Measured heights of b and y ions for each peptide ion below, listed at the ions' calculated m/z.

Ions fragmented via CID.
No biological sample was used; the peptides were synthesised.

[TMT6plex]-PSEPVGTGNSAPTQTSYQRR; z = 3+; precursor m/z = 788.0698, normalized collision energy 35
- 230.143 4 y3(2+)
- 355.191 1 y5(2+)
- 414.255 5 b2
- 469.744 3 y7(2+)
- 543.298 38 b3
- 568.794 19 y9(2+)
- 604.313 8 y10(2+)
- 622.342 4 y4
- 640.350 5 b4
- 647.829 7 y11(2+)
- 704.850 3 y12(2+)
- 709.374 5 y5
- 733.361 14 y13(2+)
- 739.419 42 b5
- 796.440 9 b6
- 810.422 3 y6
- 812.395 8 y15(2+)
- 897.488 8 b7
- 910.456 100 y17(2+)
- 954.509 8 b8
- 974.977 7 y18(2+)
- 1018.493 15 y19(2+)
- 1039.528 4 y8
- 1068.552 8 b9
- 1094.545 46 b19(2+)
- 1136.581 5 y9
- 1155.584 8 b10
- 1226.621 15 b11
- 1294.650 1 y11

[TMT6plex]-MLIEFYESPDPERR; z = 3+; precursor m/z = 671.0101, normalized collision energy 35
- 230.635 4 y3(2+)
- 279.161 100 y4(2+)
- 331.220 6 y2
- 336.675 2 y5(2+)
- 361.211 2 b1
- 385.201 3 y6(2+)
- 428.717 31 y7(2+)
- 460.263 2 y3
- 474.295 4 b2
- 493.239 1 y8(2+)
- 557.315 11 y4
- 574.770 2 y9(2+)
- 587.379 5 b3
- 648.304 20 y10(2+)
- 712.826 1 y11(2+)
- 716.421 20 b4
- 769.395 8 y6
- 825.910 5 y13(2+)
- 856.427 1 y7
- 863.490 14 b5
- 918.956 18 b13(2+)
- 1026.553 7 b6
- 1155.596 17 b7
- 1242.628 8 b8
- 1454.708 34 b10
- 1680.803 5 b12

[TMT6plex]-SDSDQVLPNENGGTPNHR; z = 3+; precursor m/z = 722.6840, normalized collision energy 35
- 312.178 2 y2
- 312.664 1 y5(2+)
- 317.202 1 b1
- 341.175 6 y6(2+)
- 369.686 2 y7(2+)
- 426.221 2 y3
- 426.707 2 y8(2+)
- 432.229 5 b2
- 491.228 2 y9(2+)
- 519.261 3 b3
- 523.274 24 y4
- 548.250 3 y10(2+)
- 596.776 68 y11(2+)
- 624.321 4 y5
- 634.288 16 b4
- 653.318 25 y12(2+)
- 681.343 7 y6
- 702.853 3 y13(2+)
- 738.364 12 y7
- 762.347 43 b5
- 766.882 6 y14(2+)
- 852.407 14 y8
- 861.415 62 b6
- 867.911 3 y16(2+)
- 974.499 100 b7
- 981.450 6 y9
- 996.466 4 b17(2+)
- 1095.493 4 y10
- 1185.595 1 b9
- 1192.545 51 y11
- 1305.629 2 y12
- 1314.637 2 b10

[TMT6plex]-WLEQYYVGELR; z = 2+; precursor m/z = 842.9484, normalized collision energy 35
- 287.171 1 y5(2+)
- 288.203 52 y2
- 416.250 56 b1
- 417.246 10 y3
- 474.267 14 y4
- 529.334 37 b2
- 573.336 15 y5
- 635.327 1 y10(2+)
- 658.376 75 b3
- 736.399 27 y6
- 786.435 57 b4
- 899.462 38 y7
- 949.498 65 b5
- 1027.521 70 y8
- 1112.561 63 b6
- 1156.563 67 y9
- 1211.630 52 b7
- 1268.651 18 b8
- 1269.647 100 y10
- 1397.694 76 b9
- 1510.778 20 b10